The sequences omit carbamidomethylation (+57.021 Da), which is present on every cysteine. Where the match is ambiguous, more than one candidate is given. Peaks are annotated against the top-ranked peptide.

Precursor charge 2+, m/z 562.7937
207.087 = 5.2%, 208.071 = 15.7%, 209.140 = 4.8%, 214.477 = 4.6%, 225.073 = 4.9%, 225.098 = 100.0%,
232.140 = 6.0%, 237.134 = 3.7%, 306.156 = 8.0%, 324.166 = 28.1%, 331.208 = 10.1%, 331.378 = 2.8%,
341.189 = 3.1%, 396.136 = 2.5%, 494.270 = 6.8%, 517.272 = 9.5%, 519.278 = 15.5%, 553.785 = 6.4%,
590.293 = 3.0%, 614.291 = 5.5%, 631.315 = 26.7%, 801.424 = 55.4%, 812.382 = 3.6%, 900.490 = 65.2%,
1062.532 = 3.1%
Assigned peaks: 207.087 is b2-H2O; 209.140 is int(HV-CO); 225.098 is b2; 232.140 is y2; 237.134 is int(HV); 306.156 is b3-H2O; 324.166 is b3; 331.208 is y3; 494.270 is b4; 517.272 is y5; 519.278 is y9²⁺; 553.785 is p-H2O²⁺; 614.291 is y6-NH3; 631.315 is y6; 801.424 is y7; 900.490 is y8
Suggested sequence: SHVK[Acetyl]NGEVGR
ID confidence: 99%
Modified residues: acetylation on K4
Explained intensity: 89%
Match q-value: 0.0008
Source protein: Serine/arginine repetitive matrix protein 1 (SRRM1, Q8IYB3)
Protein positions: 510-519
Measured neutral mass: 1123.573 Da

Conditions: Origin (species): Homo sapiens. The study asks whether the sirtuins SIRT1 and SIRT3 remove lysine lactylation (Kla) and which proteins they target. Proteins from wild-type, SIRT1 knockout and SIRT3 knockout HepG2 cells were digested, and lactylated or acetylated peptides were enriched with pan-specific antibodies and quantified. Experimental condition: strain: HepG2; material: cells; health: hepatoblastoma; genotype: wild type; extract: lysine acetylation peptide enrichment (pan anti-Kac). Proteins were subjected to digestion with trypsin. Spectra were recorded on Q Exactive HF using HCD fragmentation.